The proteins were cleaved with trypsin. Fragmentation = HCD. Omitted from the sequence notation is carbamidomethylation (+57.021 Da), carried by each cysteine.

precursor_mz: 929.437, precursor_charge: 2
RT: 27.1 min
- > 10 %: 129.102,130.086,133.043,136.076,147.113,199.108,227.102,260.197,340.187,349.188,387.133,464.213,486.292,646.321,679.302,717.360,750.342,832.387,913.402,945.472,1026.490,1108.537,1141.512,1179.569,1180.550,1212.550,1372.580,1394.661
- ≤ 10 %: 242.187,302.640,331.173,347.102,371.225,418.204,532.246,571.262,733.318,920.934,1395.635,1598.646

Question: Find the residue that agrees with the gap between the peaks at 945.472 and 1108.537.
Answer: Gap of 163.065 observed, consistent with residue mass 163.063 for tyrosine (Y).

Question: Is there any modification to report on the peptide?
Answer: Nope.

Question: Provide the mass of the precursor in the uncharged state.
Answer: From (m/z − 1.00728) × 2 we get 1856.859 Da.

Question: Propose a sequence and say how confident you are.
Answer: KGYDSQAYIDACPELK - 99%

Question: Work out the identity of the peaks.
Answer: 129.102: y1-H2O, 130.086: y1-NH3, 133.043: imm C(cam), 136.076: imm Y, 147.113: y1, 199.108: int. PE-CO, 227.102: int. PE, 242.187: y2-H2O, 260.197: y2, 331.173: b3-H2O, 340.187: int. PEL, 347.102: int. DAC, 349.188: b3, 371.225: y3-H2O, 387.133: int. CPE, 464.213: b4, 486.292: y4, 571.262: b10++, 646.321: y5, 679.302: b6, 717.360: y6, 733.318: b7-NH3, 750.342: b7, 832.387: y7, 913.402: b8, 945.472: y8, 1026.490: b9, 1108.537: y9, 1141.512: b10, 1179.569: y10, 1212.550: b11, 1372.580: b12, 1394.661: y12

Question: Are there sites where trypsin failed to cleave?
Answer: The missed-cleavage count is 1, with no cut after K1.

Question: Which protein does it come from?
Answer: Alpha-1,4 glucan phosphorylase (EmuJ_000501500, A0A068XZS0), residues 722 to 737.

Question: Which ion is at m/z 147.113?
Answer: m/z 147.113, ion y1, the last residue (K), charge 1+.